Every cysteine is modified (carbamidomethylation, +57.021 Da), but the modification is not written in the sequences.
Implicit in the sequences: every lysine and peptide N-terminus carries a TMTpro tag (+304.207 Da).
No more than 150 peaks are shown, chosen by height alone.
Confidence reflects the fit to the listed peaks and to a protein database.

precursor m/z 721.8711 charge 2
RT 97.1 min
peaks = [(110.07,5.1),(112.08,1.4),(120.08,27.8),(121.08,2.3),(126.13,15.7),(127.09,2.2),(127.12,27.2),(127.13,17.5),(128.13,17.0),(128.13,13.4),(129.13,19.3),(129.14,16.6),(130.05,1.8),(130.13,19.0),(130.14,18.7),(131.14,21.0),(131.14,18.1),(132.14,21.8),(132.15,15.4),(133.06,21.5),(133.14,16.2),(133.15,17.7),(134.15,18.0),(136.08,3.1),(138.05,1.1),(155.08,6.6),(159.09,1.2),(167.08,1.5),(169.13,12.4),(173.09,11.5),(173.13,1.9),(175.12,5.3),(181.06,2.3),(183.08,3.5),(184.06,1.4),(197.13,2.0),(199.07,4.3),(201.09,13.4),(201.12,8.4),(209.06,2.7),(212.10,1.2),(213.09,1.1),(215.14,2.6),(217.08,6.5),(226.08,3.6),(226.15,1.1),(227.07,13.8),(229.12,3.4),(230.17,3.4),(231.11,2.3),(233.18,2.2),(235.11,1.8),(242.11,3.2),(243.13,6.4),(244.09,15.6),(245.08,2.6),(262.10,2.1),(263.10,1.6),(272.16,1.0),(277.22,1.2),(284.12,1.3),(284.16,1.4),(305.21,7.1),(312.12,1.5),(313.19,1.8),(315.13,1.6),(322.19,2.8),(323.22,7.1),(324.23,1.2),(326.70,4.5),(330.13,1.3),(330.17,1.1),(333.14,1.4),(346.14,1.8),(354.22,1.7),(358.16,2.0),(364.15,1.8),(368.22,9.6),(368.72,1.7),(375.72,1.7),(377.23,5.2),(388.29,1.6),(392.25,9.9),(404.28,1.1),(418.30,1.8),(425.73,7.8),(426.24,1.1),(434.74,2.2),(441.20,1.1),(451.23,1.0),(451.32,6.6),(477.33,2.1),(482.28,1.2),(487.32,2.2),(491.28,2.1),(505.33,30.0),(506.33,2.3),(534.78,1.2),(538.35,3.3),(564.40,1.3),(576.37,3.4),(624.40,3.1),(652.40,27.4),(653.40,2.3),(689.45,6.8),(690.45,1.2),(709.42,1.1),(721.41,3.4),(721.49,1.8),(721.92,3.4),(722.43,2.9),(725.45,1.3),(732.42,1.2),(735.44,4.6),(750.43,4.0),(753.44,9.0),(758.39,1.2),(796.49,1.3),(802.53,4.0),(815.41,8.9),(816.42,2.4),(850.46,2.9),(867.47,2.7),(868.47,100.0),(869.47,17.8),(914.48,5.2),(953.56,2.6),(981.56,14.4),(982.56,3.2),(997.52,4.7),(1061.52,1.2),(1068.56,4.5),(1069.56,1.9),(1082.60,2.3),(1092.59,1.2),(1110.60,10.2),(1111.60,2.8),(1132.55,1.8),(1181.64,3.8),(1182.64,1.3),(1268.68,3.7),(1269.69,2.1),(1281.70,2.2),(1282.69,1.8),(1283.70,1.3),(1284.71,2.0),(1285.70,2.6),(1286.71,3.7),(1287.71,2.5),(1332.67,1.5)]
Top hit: SLFTDLEAEN
Match confidence: confident
Elemental formula: C57[13C]7H100N12[15N]2O23
Calculated monoisotopic mass: 1441.7261 Da
Mass error: +1.1 ppm
Matched intensity: 71%
Bond coverage: 8 of 9
Measured neutral mass: 1441.728 Da
Residues whose order the peaks leave open: E9-N10
Peak annotations: 868.47 (b5) | 505.33 (b2) | 120.08 (imm F) | 652.40 (b3) | 127.12 (tag reporter) | 132.14 (tag reporter) | 131.14 (tag reporter) | 129.13 (tag reporter) | 130.13 (tag reporter) | 130.14 (tag reporter) | 131.14 (tag reporter) | 134.15 (tag reporter) | 869.47 (b5 iso1) | 133.15 (tag reporter) | 127.13 (tag reporter) | 128.13 (tag reporter) | 129.14 (tag reporter) | 133.14 (tag reporter) | 126.13 (tag reporter) | 244.09 (y2-H2O) | 132.15 (tag reporter) | 981.56 (b6) | 201.09 (internal-EA) | 128.13 (tag reporter) | 173.09 (internal-EA-CO) | 1110.60 (b7) | 392.25 (b1) | 753.44 (b4) | 201.12 (internal-DL-CO) | 305.21 (intact tag) | 217.08 (internal-TD) | 243.13 (internal-LE) | 735.44 (b4-H2O) | 199.07 (internal-TD-H2O) | 1181.64 (b8) | 183.08 (internal-EA-H2O) | 229.12 (internal-DL) | 982.56 (b6 iso1) | 624.40 (a3) | 850.46 (b5-H2O) | 1111.60 (b7 iso1) | 953.56 (a6) | 245.08 (y2-NH3) | 215.14 (internal-LE-CO) | 653.40 (b3 iso1) | 1082.60 (a7) | 121.08 (imm F iso1) | 506.33 (b2 iso1) | 487.32 (b2-H2O) | 262.10 (y2) | 477.33 (a2) | 358.16 (internal-DLE) | 364.15 (internal-FTD) | 346.14 (internal-FTD-H2O) | 315.13 (y3-H2O) | 312.12 (internal-EAE-H2O) | 333.14 (y3) | 1182.64 (b8 iso1) | 330.13 (internal-EAE) | 725.45 (a4) | 1092.59 (b7-H2O) | 330.17 (internal-TDL)

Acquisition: The biological material was derived from Homo sapiens. Digestion enzyme: trypsin. Spectra were recorded on Orbitrap Exploris 480 using HCD fragmentation.